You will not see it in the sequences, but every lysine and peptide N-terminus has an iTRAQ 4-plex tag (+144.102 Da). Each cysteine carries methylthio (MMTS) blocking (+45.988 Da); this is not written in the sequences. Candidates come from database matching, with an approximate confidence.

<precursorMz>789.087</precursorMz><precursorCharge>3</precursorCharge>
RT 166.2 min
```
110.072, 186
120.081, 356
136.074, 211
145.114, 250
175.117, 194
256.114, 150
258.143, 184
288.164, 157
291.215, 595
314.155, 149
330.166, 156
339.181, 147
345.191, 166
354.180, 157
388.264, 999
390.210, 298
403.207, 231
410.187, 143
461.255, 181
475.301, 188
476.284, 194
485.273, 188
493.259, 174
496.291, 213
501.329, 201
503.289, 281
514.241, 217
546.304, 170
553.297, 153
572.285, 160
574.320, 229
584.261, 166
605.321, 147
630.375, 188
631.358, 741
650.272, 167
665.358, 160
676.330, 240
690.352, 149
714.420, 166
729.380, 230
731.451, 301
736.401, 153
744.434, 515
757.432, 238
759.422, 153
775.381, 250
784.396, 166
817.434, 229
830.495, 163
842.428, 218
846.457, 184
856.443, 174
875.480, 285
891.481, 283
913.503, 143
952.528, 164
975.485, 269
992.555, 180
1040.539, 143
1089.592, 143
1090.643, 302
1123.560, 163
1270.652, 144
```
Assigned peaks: 291.22 [y1], 388.26 [y2], 390.21 [b3], 475.30 [a4], 503.29 [b4], 631.36 [b6], 714.42 [y5-NH3], 731.45 [y5], 744.43 [b7], 875.48 [b8], 1089.59 [b10]
Peptide candidates:
1. ASSIAGLMITTEAMITELPK - 90%
Calculated mass: 2364.2888 Da | Backbone bonds with an ion: 9 of 19 | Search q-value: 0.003 | Observed mass: 2364.239 Da

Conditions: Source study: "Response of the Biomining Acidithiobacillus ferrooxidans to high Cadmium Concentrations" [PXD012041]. The biological material was derived from Acidithiobacillus ferrooxidans ATCC 53993. Cleavage enzyme: trypsin. Note that the instrument was TripleTOF 5600.